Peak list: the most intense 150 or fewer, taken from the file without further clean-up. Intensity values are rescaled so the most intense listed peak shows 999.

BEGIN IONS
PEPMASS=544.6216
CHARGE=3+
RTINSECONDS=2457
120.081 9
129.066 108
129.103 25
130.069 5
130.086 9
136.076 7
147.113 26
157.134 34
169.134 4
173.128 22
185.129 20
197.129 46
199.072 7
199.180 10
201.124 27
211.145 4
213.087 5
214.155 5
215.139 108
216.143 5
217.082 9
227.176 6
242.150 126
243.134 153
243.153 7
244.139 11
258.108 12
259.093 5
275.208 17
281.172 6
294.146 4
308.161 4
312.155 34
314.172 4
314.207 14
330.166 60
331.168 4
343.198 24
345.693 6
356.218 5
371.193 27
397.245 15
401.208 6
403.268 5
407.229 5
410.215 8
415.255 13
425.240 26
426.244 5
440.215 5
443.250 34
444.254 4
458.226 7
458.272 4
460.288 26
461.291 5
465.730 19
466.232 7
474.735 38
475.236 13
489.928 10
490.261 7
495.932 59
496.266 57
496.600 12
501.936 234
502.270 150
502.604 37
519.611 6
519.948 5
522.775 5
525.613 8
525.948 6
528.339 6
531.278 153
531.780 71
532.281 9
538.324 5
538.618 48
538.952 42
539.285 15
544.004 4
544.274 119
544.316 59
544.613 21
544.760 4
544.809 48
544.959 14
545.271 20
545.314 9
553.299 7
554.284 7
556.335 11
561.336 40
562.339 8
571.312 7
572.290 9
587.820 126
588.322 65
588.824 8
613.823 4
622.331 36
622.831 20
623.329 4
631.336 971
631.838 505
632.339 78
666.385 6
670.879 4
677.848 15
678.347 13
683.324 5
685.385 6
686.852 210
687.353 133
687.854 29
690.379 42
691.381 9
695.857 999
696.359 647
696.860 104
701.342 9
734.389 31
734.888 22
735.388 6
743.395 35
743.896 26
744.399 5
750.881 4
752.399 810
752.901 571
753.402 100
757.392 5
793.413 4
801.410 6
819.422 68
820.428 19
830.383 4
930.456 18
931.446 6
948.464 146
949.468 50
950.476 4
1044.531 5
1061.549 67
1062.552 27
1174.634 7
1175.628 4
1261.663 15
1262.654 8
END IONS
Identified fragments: 129.066 = b2, 129.103 = y1-H2O, 130.069 = b2 M+1, 130.086 = y1-NH3, 147.113 = y1, 157.134 = internal-AL-CO, 173.128 = internal-SL-CO, 185.129 = internal-AL, 199.072 = internal-ES-H2O, 199.180 = internal-LI-CO, 201.124 = internal-SL, 214.155 = a3, 215.139 = internal-LE-CO, 216.143 = internal-LE-CO M+1, 217.082 = internal-ES, 227.176 = internal-LI, 242.150 = b3, 243.134 = internal-LE, 243.153 = b3 M+1, 244.139 = internal-LE M+1, 259.093 = internal-EE, 275.208 = y2, 281.172 = y5++, 312.155 = internal-LES-H2O, 314.172 = internal-ALE, 314.207 = internal-SLI, 330.166 = internal-LES, 331.168 = internal-LES M+1, 343.198 = a4, 345.693 = y6++, 356.218 = internal-LIE, 371.193 = b4, 401.208 = y7-H2O++, 403.268 = y3, 410.215 = y7++, 440.215 = b5-H2O, 443.250 = internal-LESL, 444.254 = internal-LESL M+1, 458.226 = b5, 460.288 = y4, 461.291 = y4 M+1, 465.730 = y8-H2O++, 466.232 = y8-H2O++ M+1, 474.735 = y8++, 475.236 = y8++ M+1, 501.936 = y13+++, 502.270 = y13+++ M+1, 502.604 = y13+++ M+2, 525.613 = y14+++, 525.948 = y14+++ M+1, 531.278 = y9++, 531.780 = y9++ M+1, 532.281 = y9++ M+2, 538.618 = p-H2O+++, 538.952 = p-H2O+++ M+1, 539.285 = p-H2O+++ M+2, 553.299 = b6-H2O, 561.336 = y5, 562.339 = y5 M+1, 571.312 = b6, 587.820 = y10++, 588.322 = y10++ M+1, 588.824 = y10++ M+2, 622.331 = y11-H2O++, 622.831 = y11-H2O++ M+1, 623.329 = y11-H2O++ M+2, 631.336 = y11++, 631.838 = y11++ M+1, 632.339 = y11++ M+2, 666.385 = b7-H2O, 686.852 = y12-H2O++, 687.353 = y12-H2O++ M+1, 687.854 = y12-H2O++ M+2, 690.379 = y6, 691.381 = y6 M+1, 695.857 = y12++, 696.359 = y12++ M+1, 696.860 = y12++ M+2, 743.395 = y13-H2O++, 743.896 = y13-H2O++ M+1, 744.399 = y13-H2O++ M+2, 752.399 = y13++, 752.901 = y13++ M+1, 753.402 = y13++ M+2, 801.410 = y7-H2O, 819.422 = y7, 820.428 = y7 M+1, 930.456 = y8-H2O, 931.446 = y8-NH3, 948.464 = y8, 949.468 = y8 M+1, 950.476 = y8 M+2, 1044.531 = y9-NH3, 1061.549 = y9, 1062.552 = y9 M+1, 1174.634 = y10, 1175.628 = y10 M+1, 1261.663 = y11
Candidate: GALESLIEEETGQKK
Confidence: secure
Other possibilities: nothing close
Elemental formula: C69H118N18O27 | Error: +1.0 ppm | Explained intensity: 91% | Bond coverage: 14 of 14 | Residues whose order the peaks leave open: none

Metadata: Conditions of this sample: run type: standard. Ion dissociation was performed by HCD. The sample consists of synthetic peptides.